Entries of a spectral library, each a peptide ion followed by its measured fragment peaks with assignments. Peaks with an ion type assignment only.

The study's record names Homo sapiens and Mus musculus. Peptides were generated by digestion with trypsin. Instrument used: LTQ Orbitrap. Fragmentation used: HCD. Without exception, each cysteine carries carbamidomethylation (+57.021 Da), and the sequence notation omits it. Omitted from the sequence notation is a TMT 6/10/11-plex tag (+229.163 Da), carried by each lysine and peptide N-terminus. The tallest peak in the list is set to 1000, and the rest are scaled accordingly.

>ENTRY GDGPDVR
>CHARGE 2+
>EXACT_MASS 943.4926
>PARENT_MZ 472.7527
#peak_mz	I	annotation
112.087	14	Imm-R-17
157.108	10	y1-18
158.092	76	y1-17
175.119	327	y1
213.087	20	int. PD
230.170	105	tag ion
256.177	14	y2-18
257.161	100	y2-17
259.197	15	a1
270.108	31	int. DGP
274.187	1000	y2
287.192	41	b1
372.188	13	y3-17
402.219	246	b2
431.246	14	a3
459.240	171	b3
526.262	18	y5-17
543.289	167	y5
556.293	30	b4
653.309	10	b5-18
671.320	507	b5
Certainty: firm, 99%